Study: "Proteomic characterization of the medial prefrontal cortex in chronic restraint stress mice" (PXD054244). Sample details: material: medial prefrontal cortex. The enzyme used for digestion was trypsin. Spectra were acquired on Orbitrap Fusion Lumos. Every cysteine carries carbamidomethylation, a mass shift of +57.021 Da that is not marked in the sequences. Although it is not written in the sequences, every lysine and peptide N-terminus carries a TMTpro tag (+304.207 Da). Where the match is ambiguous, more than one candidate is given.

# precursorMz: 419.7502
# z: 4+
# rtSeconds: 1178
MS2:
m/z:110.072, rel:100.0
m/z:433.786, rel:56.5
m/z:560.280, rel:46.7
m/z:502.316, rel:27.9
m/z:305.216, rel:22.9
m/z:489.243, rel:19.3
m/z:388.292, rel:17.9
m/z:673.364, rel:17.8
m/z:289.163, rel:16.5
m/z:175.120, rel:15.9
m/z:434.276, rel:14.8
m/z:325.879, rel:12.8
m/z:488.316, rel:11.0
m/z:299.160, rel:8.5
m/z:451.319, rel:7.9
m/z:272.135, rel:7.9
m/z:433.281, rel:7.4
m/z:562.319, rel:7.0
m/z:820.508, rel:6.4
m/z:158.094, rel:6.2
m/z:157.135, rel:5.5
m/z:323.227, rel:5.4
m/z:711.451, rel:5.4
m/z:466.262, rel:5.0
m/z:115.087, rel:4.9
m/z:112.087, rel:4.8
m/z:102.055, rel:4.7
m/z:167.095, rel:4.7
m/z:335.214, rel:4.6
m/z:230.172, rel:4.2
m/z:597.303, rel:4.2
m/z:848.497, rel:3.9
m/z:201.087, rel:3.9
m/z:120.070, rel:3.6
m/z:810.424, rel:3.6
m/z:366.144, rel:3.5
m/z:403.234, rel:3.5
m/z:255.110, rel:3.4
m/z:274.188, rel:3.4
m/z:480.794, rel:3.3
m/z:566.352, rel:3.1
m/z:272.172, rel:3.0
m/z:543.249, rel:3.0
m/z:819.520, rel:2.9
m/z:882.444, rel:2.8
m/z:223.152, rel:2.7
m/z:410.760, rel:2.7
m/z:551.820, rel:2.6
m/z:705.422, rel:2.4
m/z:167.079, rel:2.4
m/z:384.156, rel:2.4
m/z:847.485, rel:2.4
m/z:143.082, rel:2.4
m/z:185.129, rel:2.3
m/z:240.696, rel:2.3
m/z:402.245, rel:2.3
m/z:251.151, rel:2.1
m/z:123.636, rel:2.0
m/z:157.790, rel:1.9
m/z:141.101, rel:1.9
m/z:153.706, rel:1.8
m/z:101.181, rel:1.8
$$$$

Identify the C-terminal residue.
Arginine [R].

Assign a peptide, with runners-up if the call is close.
EKHLAAENR
ID confidence: high, 99%
Also possible: none

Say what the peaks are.
102.055 -> Imm-E, 110.072 -> Imm-H, 112.087 -> Imm-R-NH3, 115.087 -> int. AA-CO, 143.082 -> int. AA, 157.135 -> int. LA-CO, 158.094 -> y1-NH3, 175.120 -> y1, 185.129 -> int. LA, 201.087 -> int. AE, 251.151 -> int. HL, 272.135 -> y2-NH3, 289.163 -> y2, 305.216 -> whole tag, 335.214 -> b3^3, 433.786 -> b2^2, 489.243 -> y4, 502.316 -> b3^2, 543.249 -> y5-NH3, 560.280 -> y5, 673.364 -> y6, 810.424 -> y7